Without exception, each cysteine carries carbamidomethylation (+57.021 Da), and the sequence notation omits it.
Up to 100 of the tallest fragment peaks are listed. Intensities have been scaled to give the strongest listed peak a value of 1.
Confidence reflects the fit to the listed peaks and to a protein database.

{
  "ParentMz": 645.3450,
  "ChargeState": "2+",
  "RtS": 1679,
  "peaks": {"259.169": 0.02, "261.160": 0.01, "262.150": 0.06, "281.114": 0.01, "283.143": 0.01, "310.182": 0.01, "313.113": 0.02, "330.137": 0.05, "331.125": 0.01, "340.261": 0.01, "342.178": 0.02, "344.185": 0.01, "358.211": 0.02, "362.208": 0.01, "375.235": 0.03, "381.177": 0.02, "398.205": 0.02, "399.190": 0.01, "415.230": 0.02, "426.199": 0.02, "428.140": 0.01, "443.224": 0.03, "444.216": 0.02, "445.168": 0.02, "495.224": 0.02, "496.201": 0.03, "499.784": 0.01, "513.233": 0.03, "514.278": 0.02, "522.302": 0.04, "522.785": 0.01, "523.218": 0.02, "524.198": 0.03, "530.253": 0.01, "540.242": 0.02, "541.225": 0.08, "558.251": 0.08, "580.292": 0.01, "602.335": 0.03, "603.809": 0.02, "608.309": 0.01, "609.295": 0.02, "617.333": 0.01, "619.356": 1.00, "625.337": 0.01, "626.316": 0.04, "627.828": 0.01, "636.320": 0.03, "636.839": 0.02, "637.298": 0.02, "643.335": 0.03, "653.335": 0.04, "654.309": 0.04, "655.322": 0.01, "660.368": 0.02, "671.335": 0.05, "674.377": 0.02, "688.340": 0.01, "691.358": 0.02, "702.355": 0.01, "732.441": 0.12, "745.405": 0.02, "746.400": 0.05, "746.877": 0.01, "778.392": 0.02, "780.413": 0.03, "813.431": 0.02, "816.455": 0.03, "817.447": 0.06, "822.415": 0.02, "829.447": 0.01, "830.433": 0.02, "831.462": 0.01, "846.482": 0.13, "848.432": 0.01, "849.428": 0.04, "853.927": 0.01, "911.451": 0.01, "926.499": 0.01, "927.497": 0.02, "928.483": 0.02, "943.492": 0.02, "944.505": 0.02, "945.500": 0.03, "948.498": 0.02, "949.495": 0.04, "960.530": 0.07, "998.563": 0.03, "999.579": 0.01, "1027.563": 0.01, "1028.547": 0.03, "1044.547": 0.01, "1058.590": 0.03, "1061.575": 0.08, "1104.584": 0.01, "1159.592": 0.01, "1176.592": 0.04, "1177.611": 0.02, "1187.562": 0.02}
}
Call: LDTNNIPFLSR (0.99)
Mods: none
Share of listed intensity explained: 61%
Neutral mass: 1288.675 Da
Specificity: one end was not made by the enzyme
Order not fixed by the main ion series: S10-R11
Explained peaks:
* 619.356 = y5
* 846.482 = y7
* 732.441 = y6
* 541.225 = b5-NH3
* 1061.575 = y9
* 558.251 = b5
* 960.530 = y8
* 262.150 = y2
* 671.335 = b6
* 654.309 = b6-NH3
* 1176.592 = y10
* 522.302 = y4
* 375.235 = y3
* 443.224 = int TNNI
* 602.335 = y5-NH3
* 1028.547 = b9
* 540.242 = b5-H2O
* 445.168 = int DTNN
* 426.199 = b4-H2O
* 358.211 = y3-NH3
* 415.230 = y7-NH3 2+
* 943.492 = y8-NH3
* 313.113 = int DTN-H2O
* 342.178 = int NNI
* 636.839 = prec-NH3 2+
* 1044.547 = y9-NH3
* 530.253 = a5
* 310.182 = y5 2+
* 580.292 = y10-NH3 2+
* 261.160 = int FL
* 829.447 = y7-NH3
* 331.125 = int DTN

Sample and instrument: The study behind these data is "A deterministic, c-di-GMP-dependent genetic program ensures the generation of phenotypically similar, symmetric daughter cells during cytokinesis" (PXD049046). This one is from Myxococcus xanthus. The sample: material: cells; treatment: biotin 100 µM and cephalexin 35 µg/ml; time: 4 h; medium: 1% CTT liquid medium; extract: streptavidin enrichment of biotinylated proteins, on-bead tryptic digest. The digesting enzyme was trypsin. Instrument: Orbitrap Exploris 480 (fragmentation by HCD).